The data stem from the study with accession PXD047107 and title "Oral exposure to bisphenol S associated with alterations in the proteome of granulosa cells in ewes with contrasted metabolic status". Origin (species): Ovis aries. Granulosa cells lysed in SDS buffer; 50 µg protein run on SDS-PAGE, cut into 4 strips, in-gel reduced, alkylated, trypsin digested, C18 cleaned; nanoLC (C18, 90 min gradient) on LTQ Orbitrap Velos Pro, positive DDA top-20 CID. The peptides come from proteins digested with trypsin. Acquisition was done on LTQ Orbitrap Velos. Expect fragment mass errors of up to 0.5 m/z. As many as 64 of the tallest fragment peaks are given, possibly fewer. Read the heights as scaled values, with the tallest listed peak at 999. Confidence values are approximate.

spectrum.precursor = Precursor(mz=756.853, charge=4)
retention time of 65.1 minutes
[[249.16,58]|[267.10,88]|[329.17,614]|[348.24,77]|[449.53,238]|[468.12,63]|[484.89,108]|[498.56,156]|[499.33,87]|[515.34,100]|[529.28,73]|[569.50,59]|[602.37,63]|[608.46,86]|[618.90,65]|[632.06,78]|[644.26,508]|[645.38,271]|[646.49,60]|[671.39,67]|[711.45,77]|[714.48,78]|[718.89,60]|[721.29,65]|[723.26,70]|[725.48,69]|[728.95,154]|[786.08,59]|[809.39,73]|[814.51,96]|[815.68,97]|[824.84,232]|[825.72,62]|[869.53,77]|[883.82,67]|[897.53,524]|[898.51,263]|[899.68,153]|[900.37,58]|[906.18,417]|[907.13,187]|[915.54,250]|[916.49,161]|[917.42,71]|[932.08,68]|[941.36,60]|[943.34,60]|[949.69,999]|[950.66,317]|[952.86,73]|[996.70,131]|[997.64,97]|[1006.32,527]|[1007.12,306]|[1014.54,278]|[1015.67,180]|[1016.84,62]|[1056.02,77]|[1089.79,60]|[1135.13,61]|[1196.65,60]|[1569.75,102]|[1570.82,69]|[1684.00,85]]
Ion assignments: 329.17: y3 +GPR; 515.34: y5 +AD; 869.53: y8 +KPE; 1089.79: y10 +GY; 618.90: y11++ +F; 824.84: y14++ +NC[Carbamidomethyl]H; 906.18: y15++ +Y; 949.69: y16++ +S; 1006.32: y17++ +L; 267.10: b2 +HE; 529.28: b4 +VY; 814.51: b7 +DIG; 915.54: b8 +T; 1014.54: b9 +V; 723.26: y7-H2O; 815.68: y14-H2O++; 249.16: b2-H2O; 348.24: b3-H2O; 1196.65: b11-H2O; 644.26: y6 or b5; 897.53: b8-H2O or y15-NH3++; 916.49: b8 isotope; 1015.67: b9 isotope
Best match: HEVYDIGTVLSYNC[Carbamidomethyl]HFGYKPEADGPR
Match probability: 99%
PTMs: carbamidomethylation on C14
Formula: C135H194N36O42S
Matched intensity: 56%
Protein match: Complement component 4 binding protein alpha (C4BPA, A0AC11EDG7)